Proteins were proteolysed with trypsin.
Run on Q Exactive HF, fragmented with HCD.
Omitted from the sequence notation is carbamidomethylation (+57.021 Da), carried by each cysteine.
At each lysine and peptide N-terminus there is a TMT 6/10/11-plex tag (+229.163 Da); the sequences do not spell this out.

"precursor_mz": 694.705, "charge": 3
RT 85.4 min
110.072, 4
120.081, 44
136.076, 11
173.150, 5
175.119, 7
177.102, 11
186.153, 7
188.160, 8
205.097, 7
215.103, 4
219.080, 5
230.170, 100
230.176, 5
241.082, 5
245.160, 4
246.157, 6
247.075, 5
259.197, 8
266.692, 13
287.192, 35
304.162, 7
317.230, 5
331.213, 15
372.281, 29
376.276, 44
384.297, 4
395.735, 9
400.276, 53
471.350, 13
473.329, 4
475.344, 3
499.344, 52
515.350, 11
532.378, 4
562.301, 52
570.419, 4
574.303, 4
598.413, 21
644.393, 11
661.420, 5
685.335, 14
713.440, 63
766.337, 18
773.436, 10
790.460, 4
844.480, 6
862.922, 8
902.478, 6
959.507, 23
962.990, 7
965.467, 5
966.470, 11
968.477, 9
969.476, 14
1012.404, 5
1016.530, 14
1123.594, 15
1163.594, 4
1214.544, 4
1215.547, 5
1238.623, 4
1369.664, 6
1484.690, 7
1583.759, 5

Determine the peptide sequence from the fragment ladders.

Precursor record: m/z 694.705 | charge 3+ | neutral mass 2081.093 Da.

From the C-terminus, the y series, with water plus one proton (19.018) as its origin:
y1 376.276: +357.258 = K(+229.16)
y2 532.378: +156.102 = R
y3 661.420: +129.042 = E
y4 790.460: +129.040 = E
y? 1123.594: +333.134 = perhaps F + W, or M(+15.99) + W (order unknown)
y? 1238.623: +115.029 = D
y? 1369.664: +131.041 = M
y? 1484.690: +115.026 = D
y? 1583.759: +99.069 = V
Between the last y ion and the whole peptide (MH+): 498.34 = perhaps L/I + R, after taking off the terminal +229.16 (order unknown)

Stepping through the b ions from the N-terminus, beginning from a proton (1.007):
b1 287.192: +286.185 = G with the terminal +229.16
b2 400.276: +113.084 = L/I
b3 499.344: +99.068 = V
b4 598.413: +99.069 = V
b5 713.440: +115.027 = D
b6 844.480: +131.040 = M
b7 959.507: +115.027 = D
b8 1016.530: +57.023 = G
b9 1163.594: +147.064 = F

Given the precursor mass, the b ion at 1163.594 and the y ion at 790.460 break bonds that are 129.05 apart: E

The peptide in the match is GLVVDMDGFEEERK, at 2081.087 Da by calculation. The masses do not tell L from I, so that choice is not read from the ladders.

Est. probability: 99%
Fragment assignments: y(1) = 376.276, y(2) = 532.378, y(2)++ = 266.692, y(3) = 661.420, y(3)++ = 331.213, y(4) = 790.460, y(4)++ = 395.735, y(7) = 1123.594, y(7)++ = 562.301, y(8) = 1238.623, y(9) = 1369.664, y(9)++ = 685.335, y(10) = 1484.690, y(11) = 1583.759, b(1) = 287.192, b(2) = 400.276, b(3) = 499.344, b(4) = 598.413, b(5) = 713.440, b(6) = 844.480, b(7) = 959.507, b(8) = 1016.530, b(9) = 1163.594, y(2)-NH3 = 515.350, y(3)-NH3 = 644.393, y(4)-NH3 = 773.436, y(5)-NH3 = 902.478, a(1) = 259.197, a(2) = 372.281, a(3) = 471.350, a(4) = 570.419, int GF-CO = 177.102, int GF = 205.097, int VD = 215.103, int DM-CO = 219.080, int DM = 247.075, imm(F) = 120.081, whole tag = 230.170